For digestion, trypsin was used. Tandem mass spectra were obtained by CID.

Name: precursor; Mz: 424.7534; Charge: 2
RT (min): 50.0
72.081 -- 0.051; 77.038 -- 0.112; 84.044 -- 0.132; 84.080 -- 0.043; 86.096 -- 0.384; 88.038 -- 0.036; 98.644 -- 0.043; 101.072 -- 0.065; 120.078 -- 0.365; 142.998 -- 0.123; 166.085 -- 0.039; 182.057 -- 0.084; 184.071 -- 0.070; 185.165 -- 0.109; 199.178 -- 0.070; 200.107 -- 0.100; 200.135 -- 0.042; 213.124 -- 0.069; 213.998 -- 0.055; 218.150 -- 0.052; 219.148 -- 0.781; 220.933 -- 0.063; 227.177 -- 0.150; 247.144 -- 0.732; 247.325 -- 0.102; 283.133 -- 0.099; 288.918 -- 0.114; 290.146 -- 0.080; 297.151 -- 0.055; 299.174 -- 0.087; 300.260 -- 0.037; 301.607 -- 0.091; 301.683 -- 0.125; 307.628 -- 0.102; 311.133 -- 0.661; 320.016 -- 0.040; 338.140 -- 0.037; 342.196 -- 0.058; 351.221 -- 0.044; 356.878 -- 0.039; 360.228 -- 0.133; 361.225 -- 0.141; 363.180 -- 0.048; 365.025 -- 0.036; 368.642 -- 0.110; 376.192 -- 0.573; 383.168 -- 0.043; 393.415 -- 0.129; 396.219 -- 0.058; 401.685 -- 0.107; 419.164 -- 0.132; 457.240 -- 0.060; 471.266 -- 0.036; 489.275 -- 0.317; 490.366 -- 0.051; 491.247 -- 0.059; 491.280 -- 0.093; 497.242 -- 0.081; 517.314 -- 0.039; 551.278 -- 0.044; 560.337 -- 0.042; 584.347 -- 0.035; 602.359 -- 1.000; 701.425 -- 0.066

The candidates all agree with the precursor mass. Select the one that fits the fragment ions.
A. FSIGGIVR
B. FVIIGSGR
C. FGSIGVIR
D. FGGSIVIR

B fits best.

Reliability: 98%
Peak labels: 376.192 [y4]; 489.275 [y5]; 602.359 [y6]; 301.683 [y6 2+]; 701.425 [y7]; 351.221 [y7 2+]; 247.144 [b2]; 360.228 [b3]; 471.266 [y5-H2O]; 584.347 [y6-H2O]; 219.148 [a2]; 72.081 [V immonium]; 86.096 [L/I immonium]; 120.078 [F immonium]